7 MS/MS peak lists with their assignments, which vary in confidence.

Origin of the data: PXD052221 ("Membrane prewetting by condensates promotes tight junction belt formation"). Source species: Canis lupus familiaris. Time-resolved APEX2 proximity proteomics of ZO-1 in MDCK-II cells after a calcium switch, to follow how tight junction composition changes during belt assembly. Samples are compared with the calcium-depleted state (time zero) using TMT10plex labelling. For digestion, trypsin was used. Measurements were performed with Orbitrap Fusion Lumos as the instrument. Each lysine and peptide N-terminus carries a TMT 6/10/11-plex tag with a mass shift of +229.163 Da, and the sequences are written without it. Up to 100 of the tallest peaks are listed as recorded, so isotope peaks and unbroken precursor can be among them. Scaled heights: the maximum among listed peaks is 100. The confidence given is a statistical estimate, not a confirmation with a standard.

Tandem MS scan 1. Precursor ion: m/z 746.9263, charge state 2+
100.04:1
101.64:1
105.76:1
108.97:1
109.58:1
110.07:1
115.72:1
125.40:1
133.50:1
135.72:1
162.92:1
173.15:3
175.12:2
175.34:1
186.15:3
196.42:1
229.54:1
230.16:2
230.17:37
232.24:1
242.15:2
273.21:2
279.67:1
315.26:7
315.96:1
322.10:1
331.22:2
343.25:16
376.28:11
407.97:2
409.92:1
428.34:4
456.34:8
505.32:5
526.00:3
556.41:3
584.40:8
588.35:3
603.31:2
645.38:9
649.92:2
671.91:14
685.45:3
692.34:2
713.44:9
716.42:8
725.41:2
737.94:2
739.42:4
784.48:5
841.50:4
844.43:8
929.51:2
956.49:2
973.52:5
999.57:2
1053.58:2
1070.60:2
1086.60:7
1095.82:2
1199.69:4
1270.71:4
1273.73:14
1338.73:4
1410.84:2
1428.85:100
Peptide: LLQEAGM[+15.9949]EK [98%]
Calculated monoisotopic mass: 1491.8373 Da | Share of listed intensity explained: 42% | Bonds covered: 8 of 8
Fragment ions:
- whole tag, 230.17
- b1, 343.25
- y1, 376.28
- b4, 713.44
- y4-CH4SO, 645.38
- b2, 456.34
- b3, 584.40
- y5-CH4SO, 716.42
- y8-CH4SO, 1086.60
- a1, 315.26
- y2, 505.32
- b5, 784.48
- y7-CH4SO, 973.52
- b6, 841.50
- a2, 428.34
- y3-CH4SO, 588.35
- a4, 685.45
- a3, 556.41
- b8-CH4SO, 1053.58

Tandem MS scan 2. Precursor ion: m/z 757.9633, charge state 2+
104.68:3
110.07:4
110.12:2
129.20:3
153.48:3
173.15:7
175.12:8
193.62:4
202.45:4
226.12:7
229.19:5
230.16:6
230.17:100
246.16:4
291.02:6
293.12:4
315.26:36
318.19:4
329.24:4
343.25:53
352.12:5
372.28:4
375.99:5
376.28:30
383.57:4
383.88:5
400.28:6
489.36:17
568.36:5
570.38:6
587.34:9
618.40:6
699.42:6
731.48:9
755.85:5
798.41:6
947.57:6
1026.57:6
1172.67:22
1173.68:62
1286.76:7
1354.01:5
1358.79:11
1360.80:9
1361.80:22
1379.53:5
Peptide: LPQSELELK [90%]
Calculated monoisotopic mass: 1513.9121 Da | Share of listed intensity explained: 53% | Bonds covered: 6 of 8
Fragment ions:
- whole tag, 230.17
- b1, 343.25
- a1, 315.26
- y1, 376.28
- y8, 1172.67
- y2, 489.36
- y4, 731.48
- y3, 618.40
- b7, 1026.57
- y6, 947.57
- b3, 568.36

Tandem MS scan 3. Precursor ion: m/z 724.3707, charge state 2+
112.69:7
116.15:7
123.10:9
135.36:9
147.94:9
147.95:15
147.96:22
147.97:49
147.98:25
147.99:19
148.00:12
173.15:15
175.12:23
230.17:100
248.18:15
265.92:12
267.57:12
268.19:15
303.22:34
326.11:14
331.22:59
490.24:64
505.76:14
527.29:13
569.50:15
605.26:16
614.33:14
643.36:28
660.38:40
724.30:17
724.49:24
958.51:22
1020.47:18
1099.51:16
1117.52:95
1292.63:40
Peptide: TPSQLSDNNSR [95%]
Calculated monoisotopic mass: 1446.7266 Da | Share of listed intensity explained: 52% | Bonds covered: 6 of 10
Fragment ions:
- whole tag, 230.17
- y10, 1117.52
- y4, 490.24
- b1, 331.22
- a1, 303.22
- b4, 643.36
- y1, 175.12
- b7, 958.51
- y9, 1020.47
- y10-H2O, 1099.51
- y5, 605.26

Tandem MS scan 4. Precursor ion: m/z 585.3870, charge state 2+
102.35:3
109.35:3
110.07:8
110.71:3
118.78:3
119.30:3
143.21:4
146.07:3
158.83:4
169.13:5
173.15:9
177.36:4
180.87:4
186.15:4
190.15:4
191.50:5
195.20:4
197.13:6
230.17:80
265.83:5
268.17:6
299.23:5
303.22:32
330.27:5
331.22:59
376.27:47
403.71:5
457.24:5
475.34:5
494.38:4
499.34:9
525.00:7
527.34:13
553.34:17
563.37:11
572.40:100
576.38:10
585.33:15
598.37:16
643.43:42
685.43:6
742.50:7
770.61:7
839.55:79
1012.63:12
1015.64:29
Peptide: no confident match

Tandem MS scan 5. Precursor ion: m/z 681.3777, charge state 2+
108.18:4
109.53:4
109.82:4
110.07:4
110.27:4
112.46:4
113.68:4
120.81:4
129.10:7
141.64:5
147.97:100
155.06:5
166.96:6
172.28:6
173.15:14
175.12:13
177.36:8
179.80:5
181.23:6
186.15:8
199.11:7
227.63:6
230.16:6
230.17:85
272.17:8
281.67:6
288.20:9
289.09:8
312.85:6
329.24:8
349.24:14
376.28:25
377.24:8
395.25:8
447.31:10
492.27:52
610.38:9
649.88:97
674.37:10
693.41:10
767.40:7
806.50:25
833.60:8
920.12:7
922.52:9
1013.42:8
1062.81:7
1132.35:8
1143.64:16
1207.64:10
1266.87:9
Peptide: unknown

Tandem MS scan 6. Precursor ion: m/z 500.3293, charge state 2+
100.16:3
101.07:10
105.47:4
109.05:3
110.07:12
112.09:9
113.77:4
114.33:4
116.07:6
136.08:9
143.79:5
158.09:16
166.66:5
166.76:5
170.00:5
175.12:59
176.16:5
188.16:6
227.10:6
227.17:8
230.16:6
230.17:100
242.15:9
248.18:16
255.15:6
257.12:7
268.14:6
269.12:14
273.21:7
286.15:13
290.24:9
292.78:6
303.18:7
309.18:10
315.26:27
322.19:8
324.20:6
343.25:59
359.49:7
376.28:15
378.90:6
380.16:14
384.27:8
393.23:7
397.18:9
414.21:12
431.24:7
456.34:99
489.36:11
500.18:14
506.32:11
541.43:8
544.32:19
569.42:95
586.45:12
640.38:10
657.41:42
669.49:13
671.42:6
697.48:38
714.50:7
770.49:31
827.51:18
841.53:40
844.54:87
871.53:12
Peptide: LLLQAGR [60%]
Fragment ions:
- whole tag, 230.17
- b2, 456.34
- b3, 569.42
- y1, 175.12
- b1, 343.25
- y6, 657.41
- b4, 697.48
- a1, 315.26
- y5, 544.32
- y1-NH3, 158.09
- a4, 669.49
- y3-NH3, 286.15
- y4-NH3, 414.21
- y6-NH3, 640.38
- Imm-Q, 101.07
- Imm-R-NH3, 112.09
- internal LQ, 242.15
- internal LL, 227.17
- a3, 541.43
- internal QAG, 257.12
- y3, 303.18
- y4, 431.24

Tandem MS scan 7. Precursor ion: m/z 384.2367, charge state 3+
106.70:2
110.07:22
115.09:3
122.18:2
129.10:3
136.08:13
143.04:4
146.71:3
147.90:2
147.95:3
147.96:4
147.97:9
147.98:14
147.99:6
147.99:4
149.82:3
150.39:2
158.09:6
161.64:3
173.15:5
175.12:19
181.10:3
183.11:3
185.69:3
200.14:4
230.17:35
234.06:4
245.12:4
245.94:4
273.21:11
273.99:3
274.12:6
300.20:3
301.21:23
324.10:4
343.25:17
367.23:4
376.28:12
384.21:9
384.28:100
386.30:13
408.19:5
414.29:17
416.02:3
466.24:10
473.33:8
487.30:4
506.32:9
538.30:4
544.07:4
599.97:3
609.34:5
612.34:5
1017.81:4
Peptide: no reliable match